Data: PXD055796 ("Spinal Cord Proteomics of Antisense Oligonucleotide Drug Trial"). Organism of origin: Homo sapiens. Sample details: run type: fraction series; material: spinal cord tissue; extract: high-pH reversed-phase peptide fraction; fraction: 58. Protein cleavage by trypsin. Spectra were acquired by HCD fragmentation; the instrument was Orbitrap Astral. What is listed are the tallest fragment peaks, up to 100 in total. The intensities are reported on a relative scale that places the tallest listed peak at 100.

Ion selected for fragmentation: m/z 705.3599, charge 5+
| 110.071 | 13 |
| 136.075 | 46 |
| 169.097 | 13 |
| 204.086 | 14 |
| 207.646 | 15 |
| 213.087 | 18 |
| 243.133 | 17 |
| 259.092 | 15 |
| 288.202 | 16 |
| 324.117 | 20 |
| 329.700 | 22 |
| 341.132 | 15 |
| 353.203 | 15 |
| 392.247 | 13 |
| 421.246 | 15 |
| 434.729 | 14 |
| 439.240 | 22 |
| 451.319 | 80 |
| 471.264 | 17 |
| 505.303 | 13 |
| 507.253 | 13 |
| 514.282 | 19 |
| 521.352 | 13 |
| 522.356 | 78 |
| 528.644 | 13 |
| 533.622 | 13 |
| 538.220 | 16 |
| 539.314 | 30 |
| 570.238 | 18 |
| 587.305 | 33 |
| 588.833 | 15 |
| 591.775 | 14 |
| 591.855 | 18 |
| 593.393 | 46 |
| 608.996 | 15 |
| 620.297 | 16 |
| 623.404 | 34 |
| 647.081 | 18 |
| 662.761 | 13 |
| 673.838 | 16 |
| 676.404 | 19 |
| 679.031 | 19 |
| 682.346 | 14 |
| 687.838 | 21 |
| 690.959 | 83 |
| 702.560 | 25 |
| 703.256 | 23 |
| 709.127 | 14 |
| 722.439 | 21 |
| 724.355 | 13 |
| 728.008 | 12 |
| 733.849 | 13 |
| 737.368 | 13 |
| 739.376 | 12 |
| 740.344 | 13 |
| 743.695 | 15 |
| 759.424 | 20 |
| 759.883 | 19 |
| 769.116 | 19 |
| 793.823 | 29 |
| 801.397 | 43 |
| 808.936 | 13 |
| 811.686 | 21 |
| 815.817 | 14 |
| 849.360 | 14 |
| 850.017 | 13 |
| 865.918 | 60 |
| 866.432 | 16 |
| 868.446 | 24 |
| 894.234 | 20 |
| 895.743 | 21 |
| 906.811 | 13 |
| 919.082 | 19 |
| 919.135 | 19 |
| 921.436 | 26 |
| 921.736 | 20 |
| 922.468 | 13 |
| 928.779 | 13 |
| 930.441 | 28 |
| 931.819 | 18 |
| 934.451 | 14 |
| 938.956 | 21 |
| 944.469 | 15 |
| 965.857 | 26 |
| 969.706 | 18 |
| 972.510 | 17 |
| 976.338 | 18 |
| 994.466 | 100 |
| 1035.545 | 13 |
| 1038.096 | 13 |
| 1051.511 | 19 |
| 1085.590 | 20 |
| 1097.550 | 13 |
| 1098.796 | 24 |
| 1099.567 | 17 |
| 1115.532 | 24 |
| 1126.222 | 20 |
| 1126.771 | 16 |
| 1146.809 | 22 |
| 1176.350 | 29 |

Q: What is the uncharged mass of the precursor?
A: It comes to 3521.763 Da, via (m/z − 1.00728) × 5.

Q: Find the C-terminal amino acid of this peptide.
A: Lysine, i.e. K.

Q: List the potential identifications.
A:
* [+304.2071]-SFPSYYTSHVQEEQIEVEETIEAAK[+304.2071], 0.99

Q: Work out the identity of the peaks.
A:
- immonium H, 110.071
- immonium Y, 136.075
- b1, 392.247
- y1, 451.319
- y2, 522.356
- b2, 539.314
- y3, 593.393
- b9(2+), 687.838
- y4, 722.439
- b10(2+), 737.368
- y11-H2O(2+), 759.424
- b11(2+), 801.397
- b12(2+), 865.918
- b5-H2O, 868.446
- b13-H2O(2+), 921.436
- b13(2+), 930.441
- b14(2+), 994.466
- b16(2+), 1115.532

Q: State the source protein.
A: Neurofilament light polypeptide (NEFL, P07196), residues 438 to 462.